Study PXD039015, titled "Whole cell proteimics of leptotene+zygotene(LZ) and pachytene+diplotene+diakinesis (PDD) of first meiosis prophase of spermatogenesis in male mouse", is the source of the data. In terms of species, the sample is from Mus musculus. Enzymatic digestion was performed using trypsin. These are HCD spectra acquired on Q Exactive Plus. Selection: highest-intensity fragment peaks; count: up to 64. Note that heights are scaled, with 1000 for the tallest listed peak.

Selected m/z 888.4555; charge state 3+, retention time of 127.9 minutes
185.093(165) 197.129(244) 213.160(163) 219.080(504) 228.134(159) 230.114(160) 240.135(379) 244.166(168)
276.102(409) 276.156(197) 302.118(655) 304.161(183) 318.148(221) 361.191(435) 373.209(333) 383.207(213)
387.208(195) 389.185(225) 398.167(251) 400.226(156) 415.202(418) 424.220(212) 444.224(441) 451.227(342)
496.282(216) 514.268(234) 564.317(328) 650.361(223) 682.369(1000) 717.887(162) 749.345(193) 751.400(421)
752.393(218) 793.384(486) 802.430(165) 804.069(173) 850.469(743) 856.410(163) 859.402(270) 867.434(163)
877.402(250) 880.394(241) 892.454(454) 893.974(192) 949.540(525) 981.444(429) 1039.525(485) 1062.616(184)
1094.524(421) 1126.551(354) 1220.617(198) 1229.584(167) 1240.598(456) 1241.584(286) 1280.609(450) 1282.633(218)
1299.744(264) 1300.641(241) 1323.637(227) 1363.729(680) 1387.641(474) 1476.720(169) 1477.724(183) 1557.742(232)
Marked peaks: 276.156 (y2), 751.400 (y6), 850.469 (y7), 949.540 (y8), 1062.616 (y9), 1363.729 (y12), 682.369 (y12^2), 717.887 (y13^2), 893.974 (y17^2), 749.345 (b8), 877.402 (b9), 1229.584 (b13), 859.402 (b9-18), 240.135 (int(PAA)), 302.118 (int(PGM[Oxidation])), 318.148 (int(GM[Oxidation]L)), 415.202 (int(PGM[Oxidation]L)), 424.220 (int(PSPAA)), 444.224 (int(PFAQ)), 514.268 (int(PGM[Oxidation]LV))
Best hit: SGTSTPFAQPSPAAPGM[Oxidation]LVVTNFLEK
Conf.: strong, 90%
Mods: oxidation on M17; Formula: C119H187N29O38S; Monoisotopic mass: 2662.3313 Da; Precursor mass error: +5.0 ppm; Measured neutral mass: 2662.345 Da; Stretches of unproven order: S1-A8, P10-A13, P15-M17, T21-L24, E25-K26